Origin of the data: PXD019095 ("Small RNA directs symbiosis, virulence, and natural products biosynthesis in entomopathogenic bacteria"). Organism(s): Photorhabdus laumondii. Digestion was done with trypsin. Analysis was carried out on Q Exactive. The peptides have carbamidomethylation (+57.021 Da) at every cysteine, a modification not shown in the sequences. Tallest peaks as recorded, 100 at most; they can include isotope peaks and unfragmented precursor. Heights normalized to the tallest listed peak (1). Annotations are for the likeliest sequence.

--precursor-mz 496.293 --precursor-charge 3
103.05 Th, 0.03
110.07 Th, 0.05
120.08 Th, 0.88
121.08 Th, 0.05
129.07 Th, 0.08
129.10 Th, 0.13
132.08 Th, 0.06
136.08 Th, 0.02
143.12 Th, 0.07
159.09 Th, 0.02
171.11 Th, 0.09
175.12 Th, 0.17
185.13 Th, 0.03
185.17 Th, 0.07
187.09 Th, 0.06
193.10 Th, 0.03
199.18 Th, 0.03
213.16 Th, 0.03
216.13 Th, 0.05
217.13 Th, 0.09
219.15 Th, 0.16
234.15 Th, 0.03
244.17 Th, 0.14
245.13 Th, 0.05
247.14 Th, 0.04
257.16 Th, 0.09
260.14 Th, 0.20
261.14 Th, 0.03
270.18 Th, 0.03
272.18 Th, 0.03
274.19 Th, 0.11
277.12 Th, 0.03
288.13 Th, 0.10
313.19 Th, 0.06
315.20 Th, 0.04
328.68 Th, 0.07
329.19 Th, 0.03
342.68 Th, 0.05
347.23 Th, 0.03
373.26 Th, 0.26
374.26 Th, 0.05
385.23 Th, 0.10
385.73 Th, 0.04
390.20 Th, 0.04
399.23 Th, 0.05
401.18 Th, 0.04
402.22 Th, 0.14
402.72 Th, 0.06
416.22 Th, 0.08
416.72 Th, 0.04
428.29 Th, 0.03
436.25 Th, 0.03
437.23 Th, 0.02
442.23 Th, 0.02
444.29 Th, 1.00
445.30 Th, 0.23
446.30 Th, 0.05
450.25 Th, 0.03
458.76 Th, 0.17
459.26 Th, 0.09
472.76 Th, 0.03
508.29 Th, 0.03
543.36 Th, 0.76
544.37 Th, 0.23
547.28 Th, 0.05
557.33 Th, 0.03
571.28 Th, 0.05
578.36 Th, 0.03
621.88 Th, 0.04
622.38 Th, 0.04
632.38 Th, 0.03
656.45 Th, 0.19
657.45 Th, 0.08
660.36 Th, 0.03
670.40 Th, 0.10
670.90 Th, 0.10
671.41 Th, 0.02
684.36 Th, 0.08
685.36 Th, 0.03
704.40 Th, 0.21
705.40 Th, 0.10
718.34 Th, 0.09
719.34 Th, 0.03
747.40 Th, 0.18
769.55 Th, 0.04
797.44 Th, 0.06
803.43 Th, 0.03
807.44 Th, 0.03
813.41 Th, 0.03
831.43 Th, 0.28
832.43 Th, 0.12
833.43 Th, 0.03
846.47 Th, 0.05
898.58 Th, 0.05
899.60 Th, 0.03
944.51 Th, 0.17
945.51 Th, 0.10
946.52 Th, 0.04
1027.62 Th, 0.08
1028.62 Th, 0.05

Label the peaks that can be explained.
175.12 [y1+], 274.19 [y2+], 373.26 [y3+], 444.29 [y4+], 543.36 [y5+], 272.18 [y5++], 656.45 [y6+], 898.58 [y8+], 1027.62 [y9+], 578.36 [y10++], 621.88 [y11++], 670.40 [y12++], 245.13 [b2+], 718.34 [b6+], 831.43 [b7+], 416.22 [b7++], 944.51 [b8+], 472.76 [b8++], 257.16 [y2-NH3+], 813.41 [b7-H2O+], 217.13 [a2+], 803.43 [a7+], 143.12 [internal-VA-CO], 171.11 [internal-VA], 185.17 [internal-LV-CO], 213.16 [internal-LV], 216.13 [internal-SK], 270.18 [internal-VAV], 313.19 [internal-PSK], 442.23 [internal-PSKE], 571.28 [internal-PSKEE], 684.36 [internal-PSKEEL], 120.08 [Imm-F], 121.08 [Imm-F 13C], 374.26 [y3+ 13C], 416.72 [b7++ 13C], 445.30 [y4+ 13C], 544.37 [y5+ 13C], 622.38 [y11++ 13C], 657.45 [y6+ 13C], 670.90 [y12++ 13C], 671.41 [y12++ 13C2], 685.36 [internal-PSKEEL 13C], 719.34 [b6+ 13C], 832.43 [b7+ 13C], 833.43 [b7+ 13C2], 945.51 [b8+ 13C], 946.52 [b8+ 13C2], 1028.62 [y9+ 13C]

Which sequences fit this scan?
#1 FPSKEELLVAVVR - almost certain
Looks chimeric with: FVDWVLSK (2+, m/z 497.27): 234.15 [y2+], 247.14 [b2+], 347.23 [y3+], 446.30 [y4+], 632.38 [y5+], 747.40 [y6+], 846.47 [y7+]